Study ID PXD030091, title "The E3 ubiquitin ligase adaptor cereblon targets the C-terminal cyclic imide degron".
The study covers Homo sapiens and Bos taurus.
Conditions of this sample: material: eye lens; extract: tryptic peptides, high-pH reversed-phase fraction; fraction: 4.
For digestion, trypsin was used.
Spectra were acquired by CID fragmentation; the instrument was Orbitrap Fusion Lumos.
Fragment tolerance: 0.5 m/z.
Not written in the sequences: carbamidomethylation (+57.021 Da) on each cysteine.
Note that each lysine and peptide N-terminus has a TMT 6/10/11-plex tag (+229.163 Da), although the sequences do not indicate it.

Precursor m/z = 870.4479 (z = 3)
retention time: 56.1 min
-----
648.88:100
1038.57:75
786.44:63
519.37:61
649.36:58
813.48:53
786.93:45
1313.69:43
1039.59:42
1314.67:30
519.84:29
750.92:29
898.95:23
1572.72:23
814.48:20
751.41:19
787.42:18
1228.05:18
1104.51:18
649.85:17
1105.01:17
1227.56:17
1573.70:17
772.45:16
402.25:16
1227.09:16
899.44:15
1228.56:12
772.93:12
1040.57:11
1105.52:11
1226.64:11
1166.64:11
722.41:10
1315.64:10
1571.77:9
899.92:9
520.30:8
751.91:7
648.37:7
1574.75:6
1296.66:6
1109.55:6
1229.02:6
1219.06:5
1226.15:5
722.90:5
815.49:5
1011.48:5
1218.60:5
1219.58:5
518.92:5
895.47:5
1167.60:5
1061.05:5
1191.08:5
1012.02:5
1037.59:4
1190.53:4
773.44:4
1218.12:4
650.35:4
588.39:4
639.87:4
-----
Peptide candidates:
- GDYKDSGDFGAPQPQVQSVR: very strong, 99%
Modifications: only the fixed ones; Formula: C108[13C]8H179N29[15N]2O37; Theoretical neutral mass: 2608.3287 Da; Mass error: -2.6 ppm; Matched intensity: 60%; Bonds covered: 10 of 19; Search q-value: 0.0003; Protein match: Beta-crystallin B2 (CRYBB2, P02522); Location: 169-188; Organism: Bos taurus
Fragment matches: 402.25 [b2], 519.37 [b5^2+], 588.39 [y5], 648.37 [y12-H2O^2+], 648.88 [b8^2+], 722.41 [b9^2+], 750.92 [b10^2+], 786.44 [b11^2+], 813.48 [y7], 814.48 [y7 13C], 898.95 [b13^2+], 1011.48 [b15^2+], 1037.59 [b5], 1038.57 [y9], 1039.59 [y9 13C], 1061.05 [b16^2+], 1104.51 [y18^2+], 1109.55 [y10], 1166.64 [y11], 1167.60 [y11 13C], 1218.60 [b19^2+], 1296.66 [b8], 1313.69 [y12], 1314.67 [y12 13C], 1571.77 [b11], 1572.72 [y15], 1573.70 [y15 13C]